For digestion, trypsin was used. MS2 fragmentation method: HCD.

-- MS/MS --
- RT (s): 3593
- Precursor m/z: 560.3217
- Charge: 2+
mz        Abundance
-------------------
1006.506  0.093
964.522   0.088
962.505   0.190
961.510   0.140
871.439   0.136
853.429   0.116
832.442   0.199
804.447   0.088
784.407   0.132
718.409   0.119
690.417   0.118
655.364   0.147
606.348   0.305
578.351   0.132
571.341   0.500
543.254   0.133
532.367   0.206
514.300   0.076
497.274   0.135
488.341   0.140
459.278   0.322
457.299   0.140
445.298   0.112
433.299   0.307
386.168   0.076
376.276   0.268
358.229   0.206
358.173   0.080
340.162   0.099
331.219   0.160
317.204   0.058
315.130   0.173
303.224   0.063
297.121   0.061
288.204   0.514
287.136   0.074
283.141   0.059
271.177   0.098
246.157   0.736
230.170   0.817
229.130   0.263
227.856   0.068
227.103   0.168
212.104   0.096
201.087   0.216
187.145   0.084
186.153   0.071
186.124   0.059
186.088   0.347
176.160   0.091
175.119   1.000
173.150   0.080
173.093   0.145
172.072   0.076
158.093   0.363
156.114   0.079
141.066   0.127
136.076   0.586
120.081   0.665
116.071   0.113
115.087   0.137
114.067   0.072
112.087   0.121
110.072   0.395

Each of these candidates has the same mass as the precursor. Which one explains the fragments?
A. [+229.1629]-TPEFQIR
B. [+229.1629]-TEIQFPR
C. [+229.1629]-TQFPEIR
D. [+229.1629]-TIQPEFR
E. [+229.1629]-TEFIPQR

The answer is C. How many b and y ions match? 4 for A, 2 for B, 7 for C, 2 for D and 2 for E.

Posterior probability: 98%
Identified fragments: 112.09 -> imm R-NH3, 120.08 -> imm F, 158.09 -> y1-NH3, 175.12 -> y1, 230.17 -> cleaved tag, 271.18 -> y2-NH3, 288.20 -> y2, 303.22 -> a1, 331.22 -> b1, 459.28 -> b2, 497.27 -> y4-NH3, 514.30 -> y4, 578.35 -> a3, 606.35 -> b3, 804.45 -> a5, 832.44 -> b5